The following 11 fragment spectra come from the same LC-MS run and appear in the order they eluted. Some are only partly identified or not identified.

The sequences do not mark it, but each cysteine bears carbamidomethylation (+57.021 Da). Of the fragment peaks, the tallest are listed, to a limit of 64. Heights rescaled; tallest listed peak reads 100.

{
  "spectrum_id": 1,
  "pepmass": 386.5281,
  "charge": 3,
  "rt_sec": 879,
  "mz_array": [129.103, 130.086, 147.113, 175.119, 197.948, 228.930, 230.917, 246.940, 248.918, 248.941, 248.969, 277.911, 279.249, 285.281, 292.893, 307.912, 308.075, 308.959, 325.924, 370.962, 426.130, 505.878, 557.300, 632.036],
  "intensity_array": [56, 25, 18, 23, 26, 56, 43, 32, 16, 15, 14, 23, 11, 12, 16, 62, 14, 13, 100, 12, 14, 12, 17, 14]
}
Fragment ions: nothing assigned
First choice: unidentified

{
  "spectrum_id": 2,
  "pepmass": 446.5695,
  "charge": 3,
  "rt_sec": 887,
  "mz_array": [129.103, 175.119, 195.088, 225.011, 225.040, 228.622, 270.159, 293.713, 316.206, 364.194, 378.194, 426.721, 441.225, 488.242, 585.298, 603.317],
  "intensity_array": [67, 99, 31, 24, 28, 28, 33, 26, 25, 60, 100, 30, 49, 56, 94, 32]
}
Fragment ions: nothing assigned
First choice: none found

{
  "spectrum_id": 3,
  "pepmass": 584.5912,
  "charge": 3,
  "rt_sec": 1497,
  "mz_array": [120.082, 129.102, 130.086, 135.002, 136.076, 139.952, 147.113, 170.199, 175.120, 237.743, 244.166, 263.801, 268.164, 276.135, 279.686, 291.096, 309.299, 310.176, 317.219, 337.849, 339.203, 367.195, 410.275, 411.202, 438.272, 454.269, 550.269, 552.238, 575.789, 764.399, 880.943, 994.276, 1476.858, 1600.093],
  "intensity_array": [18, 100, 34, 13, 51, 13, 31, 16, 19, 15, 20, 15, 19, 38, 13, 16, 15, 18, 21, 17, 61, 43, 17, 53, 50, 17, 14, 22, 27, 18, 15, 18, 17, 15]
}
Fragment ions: nothing assigned
First choice: unassigned

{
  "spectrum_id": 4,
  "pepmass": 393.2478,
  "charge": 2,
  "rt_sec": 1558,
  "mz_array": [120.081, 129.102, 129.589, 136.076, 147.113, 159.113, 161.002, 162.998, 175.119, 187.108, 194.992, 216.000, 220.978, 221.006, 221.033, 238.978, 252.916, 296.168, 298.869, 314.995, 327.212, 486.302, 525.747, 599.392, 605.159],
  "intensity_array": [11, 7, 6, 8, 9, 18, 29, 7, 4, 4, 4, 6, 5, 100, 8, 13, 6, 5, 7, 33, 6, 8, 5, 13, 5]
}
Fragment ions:
175.119	y1 +R
486.302	y4 +TPL
599.392	y5 +L
187.108	b2 +SV
159.113	a2
First choice: SVLTPLR, probability 0.45

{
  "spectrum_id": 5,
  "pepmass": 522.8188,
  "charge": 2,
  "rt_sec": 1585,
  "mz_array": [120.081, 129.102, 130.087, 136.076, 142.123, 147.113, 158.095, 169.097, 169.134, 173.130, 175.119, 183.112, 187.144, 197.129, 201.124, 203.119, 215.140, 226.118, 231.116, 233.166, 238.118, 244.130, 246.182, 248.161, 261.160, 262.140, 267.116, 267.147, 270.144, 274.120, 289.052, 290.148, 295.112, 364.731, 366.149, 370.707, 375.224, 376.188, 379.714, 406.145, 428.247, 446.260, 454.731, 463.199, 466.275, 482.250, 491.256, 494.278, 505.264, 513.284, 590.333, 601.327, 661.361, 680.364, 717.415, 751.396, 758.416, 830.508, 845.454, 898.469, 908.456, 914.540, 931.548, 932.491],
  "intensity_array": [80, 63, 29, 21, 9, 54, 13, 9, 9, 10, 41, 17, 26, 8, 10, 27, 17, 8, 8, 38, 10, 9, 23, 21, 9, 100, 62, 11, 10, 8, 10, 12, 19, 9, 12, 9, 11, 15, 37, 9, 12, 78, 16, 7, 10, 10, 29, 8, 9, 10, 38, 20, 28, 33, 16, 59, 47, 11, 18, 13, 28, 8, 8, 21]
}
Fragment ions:
147.113	y1 +K
246.182	y2 +V
717.415	y6
830.508	y7 +L
931.548	y8 +T
466.275	y8^2
215.140	b2 +LT
129.102	y1-H2O
130.087	y1-NH3
197.129	b2-H2O
187.144	a2
First choice: LTLDKLDVK, probability 0.75

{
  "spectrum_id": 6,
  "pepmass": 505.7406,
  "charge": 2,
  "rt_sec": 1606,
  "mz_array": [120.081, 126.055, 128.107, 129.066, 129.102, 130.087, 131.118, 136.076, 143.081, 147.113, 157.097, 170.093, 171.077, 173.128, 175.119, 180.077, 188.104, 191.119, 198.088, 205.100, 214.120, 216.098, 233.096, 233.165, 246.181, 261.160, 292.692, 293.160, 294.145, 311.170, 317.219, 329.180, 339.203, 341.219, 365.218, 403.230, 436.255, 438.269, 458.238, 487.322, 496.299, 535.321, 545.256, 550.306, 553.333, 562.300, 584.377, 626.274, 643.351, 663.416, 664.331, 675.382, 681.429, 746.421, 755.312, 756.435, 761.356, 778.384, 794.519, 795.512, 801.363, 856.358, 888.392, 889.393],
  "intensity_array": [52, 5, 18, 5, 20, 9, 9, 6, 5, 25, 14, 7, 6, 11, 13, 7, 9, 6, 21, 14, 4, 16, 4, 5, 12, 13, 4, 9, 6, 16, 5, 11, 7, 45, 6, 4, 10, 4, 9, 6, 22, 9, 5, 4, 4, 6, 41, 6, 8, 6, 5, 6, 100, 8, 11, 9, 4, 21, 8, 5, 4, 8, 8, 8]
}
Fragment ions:
175.119	y1 +R
403.230	y3 +LD
778.384	y6 +NNF
233.096	b2 +TM
761.356	y6-NH3
205.100	a2
120.081	immonium F
First choice: TMNNFLDR, probability 0.80
Further peaks fit a co-eluting peptide: QSLPPGLAVK (2+), giving y1 147.113, b2 216.098, y2 246.181, y3 317.219, b3 329.180, y5 487.322, y6 584.377, y7 681.429, y8 794.519

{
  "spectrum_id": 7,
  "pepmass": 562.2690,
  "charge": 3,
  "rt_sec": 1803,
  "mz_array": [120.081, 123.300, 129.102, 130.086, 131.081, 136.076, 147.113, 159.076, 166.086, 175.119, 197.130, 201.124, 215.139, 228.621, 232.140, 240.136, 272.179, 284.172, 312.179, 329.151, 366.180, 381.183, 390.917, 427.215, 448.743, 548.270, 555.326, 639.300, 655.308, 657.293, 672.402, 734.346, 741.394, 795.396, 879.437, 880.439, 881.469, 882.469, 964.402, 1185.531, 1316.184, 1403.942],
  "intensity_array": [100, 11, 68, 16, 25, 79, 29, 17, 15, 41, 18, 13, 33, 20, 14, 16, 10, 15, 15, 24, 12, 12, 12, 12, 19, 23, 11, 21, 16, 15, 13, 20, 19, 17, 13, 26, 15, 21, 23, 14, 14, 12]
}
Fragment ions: nothing assigned
First choice: not identified

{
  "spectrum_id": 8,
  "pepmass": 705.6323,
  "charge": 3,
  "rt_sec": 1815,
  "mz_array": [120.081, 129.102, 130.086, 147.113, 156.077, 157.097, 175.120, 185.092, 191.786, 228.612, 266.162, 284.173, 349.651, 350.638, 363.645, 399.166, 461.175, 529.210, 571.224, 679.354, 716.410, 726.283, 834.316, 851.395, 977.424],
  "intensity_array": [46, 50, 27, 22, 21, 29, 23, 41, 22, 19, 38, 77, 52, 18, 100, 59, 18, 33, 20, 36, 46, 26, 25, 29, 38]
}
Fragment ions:
147.113	y1 +K
284.173	y2 +H
679.354	y5 +FTF
185.092	b2 +PS
726.283	b6
363.645	b6^2
399.166	b7^2 +A
529.210	b9^2 +ME
129.102	y1-H2O
130.086	y1-NH3
266.162	y2-H2O
571.224	b5-H2O
834.316	b14-NH3^2
157.097	a2
120.081	immonium F
First choice: PSQM[+15.9949]EHAMETM[+15.9949]MFTFHK, probability 0.50 / PSQM[+15.9949]EHAMETMM[+15.9949]FTFHK, probability 0.30 / PSQM[+15.9949]EHAM[+15.9949]ETMMFTFHK, probability 0.10
The peaks do not settle the modification site.

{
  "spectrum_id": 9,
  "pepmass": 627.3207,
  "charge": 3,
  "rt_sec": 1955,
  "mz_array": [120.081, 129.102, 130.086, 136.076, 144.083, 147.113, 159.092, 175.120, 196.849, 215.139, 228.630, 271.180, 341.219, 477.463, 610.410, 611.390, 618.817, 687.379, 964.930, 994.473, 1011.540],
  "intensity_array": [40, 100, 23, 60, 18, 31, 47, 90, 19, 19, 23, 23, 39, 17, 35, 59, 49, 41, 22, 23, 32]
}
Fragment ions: nothing assigned
First choice: unknown

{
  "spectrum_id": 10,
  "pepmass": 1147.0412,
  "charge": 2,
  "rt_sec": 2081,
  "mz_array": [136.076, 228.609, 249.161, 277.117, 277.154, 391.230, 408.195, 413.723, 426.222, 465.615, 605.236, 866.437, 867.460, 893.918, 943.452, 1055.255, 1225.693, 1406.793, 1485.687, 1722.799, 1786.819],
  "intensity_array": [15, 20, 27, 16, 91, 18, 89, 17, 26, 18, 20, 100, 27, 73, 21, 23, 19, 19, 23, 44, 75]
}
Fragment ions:
426.222	y3 +HNR
866.437	y7
1786.819	y16
893.918	y16^2
943.452	y17^2 +V
277.154	b2 +YI
408.195	b3 +M
249.161	a2
136.076	immonium Y
First choice: YIMVPSGNM[+15.9949]GVFDPTEIHNR, probability 0.90
Theoretical neutral mass: 2292.0667 Da
Error: +0.5 ppm

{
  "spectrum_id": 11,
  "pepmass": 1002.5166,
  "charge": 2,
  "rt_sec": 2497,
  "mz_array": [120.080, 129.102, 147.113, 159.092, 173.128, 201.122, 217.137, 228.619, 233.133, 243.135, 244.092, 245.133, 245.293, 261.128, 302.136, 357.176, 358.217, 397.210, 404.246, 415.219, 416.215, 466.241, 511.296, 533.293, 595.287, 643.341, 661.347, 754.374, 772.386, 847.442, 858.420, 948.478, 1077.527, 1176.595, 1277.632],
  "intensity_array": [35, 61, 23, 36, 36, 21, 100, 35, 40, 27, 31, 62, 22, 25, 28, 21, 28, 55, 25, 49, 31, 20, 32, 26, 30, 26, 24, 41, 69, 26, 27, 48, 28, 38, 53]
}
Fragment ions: nothing assigned
First choice: unknown
Several fragments fit a peptide of similar m/z: M[+15.9949]LLADQGQSWKEEVVTVETWQEGSLK (3+), giving y1 147.113, b2 261.128, y5 533.293, y6 661.347, y8 948.478, y9 1077.527, y10 1176.595, y11 1277.632

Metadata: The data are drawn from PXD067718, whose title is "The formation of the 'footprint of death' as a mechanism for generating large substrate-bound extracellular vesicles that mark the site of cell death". This one is from Homo sapiens. A431 cells treated with ABT-737 plus S63845; FOOD enriched in situ by PBS washes and trypsin/EDTA, lysed; SDS-PAGE, 10 bands per lane, in-gel trypsin digestion; nano-LC C18, Orbitrap Eclipse, positive DDA, HCD. The sample: strain: A431; treatment: BH3-mimetic cocktail (ABT-737 plus S63845); dose: 2.5 µM ABT-737, 0.5 µM S63845. Digest: trypsin. Instrument used: Orbitrap Eclipse. Fragmentation used: HCD.